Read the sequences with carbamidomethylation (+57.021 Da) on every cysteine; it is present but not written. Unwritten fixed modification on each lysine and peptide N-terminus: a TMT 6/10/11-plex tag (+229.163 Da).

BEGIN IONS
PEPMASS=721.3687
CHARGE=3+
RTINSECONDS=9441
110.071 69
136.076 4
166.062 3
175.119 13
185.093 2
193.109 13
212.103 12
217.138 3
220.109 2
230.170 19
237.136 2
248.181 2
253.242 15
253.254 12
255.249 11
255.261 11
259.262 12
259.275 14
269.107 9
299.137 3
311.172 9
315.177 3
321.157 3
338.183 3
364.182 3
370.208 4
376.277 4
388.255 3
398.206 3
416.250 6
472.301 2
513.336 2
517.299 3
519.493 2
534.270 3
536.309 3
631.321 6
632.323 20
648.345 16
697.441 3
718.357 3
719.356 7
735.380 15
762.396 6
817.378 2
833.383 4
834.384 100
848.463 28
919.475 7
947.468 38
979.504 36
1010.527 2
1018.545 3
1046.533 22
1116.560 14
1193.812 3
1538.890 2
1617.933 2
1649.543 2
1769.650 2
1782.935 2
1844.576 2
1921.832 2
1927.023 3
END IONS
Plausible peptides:
#1 WTDSDLVHMLSPNVYR (confidence 0.99)
Formula: C94[13C]4H149N24[15N]O28S; Theoretical neutral mass: 2161.0829 Da; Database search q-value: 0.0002; Precursor neutral mass: 2161.084 Da
Peak annotations:
175.119 y1
338.183 y2
648.345 y5
735.380 y6
848.463 y7
979.504 y8
1116.560 y9
416.250 b1
517.299 b2
632.323 b3
719.356 b4
834.384 b5
947.468 b6
1046.533 b7
321.157 y2-NH3
534.270 y4-NH3
631.321 y5-NH3
718.357 y6-NH3
388.255 a1
919.475 a6
1018.545 a7
185.093 int SP
212.103 int PN
237.136 int VH
269.107 int HM
299.137 int SPN
311.172 int PNV
398.206 int SPNV
110.071 imm. H
136.076 imm. Y
230.170 whole tag

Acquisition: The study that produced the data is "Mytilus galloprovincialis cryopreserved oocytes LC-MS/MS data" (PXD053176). Material from Mytilus galloprovincialis was analysed. Recorded for this sample: material: oocytes; multiplexed conditions: seawater control, DMSO 1.5 M, ethylene glycol 1.5 M, each cryoprotectant with flash freezing or monitored slow freezing; fraction: 6. Enzyme used for proteolysis: trypsin. Tandem mass spectra were obtained on LTQ Orbitrap Elite.